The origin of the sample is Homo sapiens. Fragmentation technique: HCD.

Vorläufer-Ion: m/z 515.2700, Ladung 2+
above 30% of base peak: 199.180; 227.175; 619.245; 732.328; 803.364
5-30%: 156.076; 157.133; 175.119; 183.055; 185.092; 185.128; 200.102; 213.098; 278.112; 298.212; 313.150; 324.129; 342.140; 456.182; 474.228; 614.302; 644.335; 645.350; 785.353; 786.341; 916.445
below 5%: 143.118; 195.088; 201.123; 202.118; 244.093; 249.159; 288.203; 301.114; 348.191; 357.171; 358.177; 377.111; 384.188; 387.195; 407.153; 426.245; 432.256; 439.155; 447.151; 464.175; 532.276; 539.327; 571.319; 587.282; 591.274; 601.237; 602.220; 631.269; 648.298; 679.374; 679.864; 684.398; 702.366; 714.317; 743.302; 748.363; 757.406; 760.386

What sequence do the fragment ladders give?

For precursor m/z 515.2700 and charge 2+: neutral mass 1028.525 Da.

y series, read from the C-terminus, beginning at water plus a proton (19.018):
y1 156.076: +137.058 = H
y2 213.098: +57.022 = G
y3 342.140: +129.042 = possibly E
y4 456.182: +114.042 = N
y5 619.245: +163.063 = Y
y6 732.328: +113.083 = L/I
y7 803.364: +71.036 = A
y8 916.445: +113.081 = L/I
From the end of the y ladder to the whole peptide (MH+): 113.09 = L/I

From a start of one proton (1.007), the b ions read from the N-terminal end:
b2 227.175: +226.168 = possibly L/I + L/I
b3 298.212: +71.037 = A

These steps get as far as LLALYN<gap 129.042>GH, leaving the gaps open. I and L are not distinguished.

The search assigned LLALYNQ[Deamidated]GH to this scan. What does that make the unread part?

Q[Deamidated] accounts for the 129.042 gap (calc. 129.043).
Whole peptide: calculated 1028.529 Da, measured 1028.525.

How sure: near certain
Fragment assignments: 199.180 (a2), 803.364 (y7), 227.175 (b2), 619.245 (y5), 732.328 (y6), 456.182 (y4), 213.098 (y2), 298.212 (b3), 156.076 (y1), 342.140 (y3), 157.133 (internal-LA-CO), 916.445 (y8), 185.128 (internal-LA), 324.129 (y3-H2O), 786.341 (y7-NH3), 278.112 (internal-YN), 439.155 (y4-NH3), 244.093 (internal-NQ[Deamidated]), 602.220 (y5-NH3), 195.088 (y2-H2O), 301.114 (internal-NQ[Deamidated]G), 407.153 (internal-YNQ[Deamidated]), 348.191 (internal-ALY), 464.175 (internal-YNQ[Deamidated]G)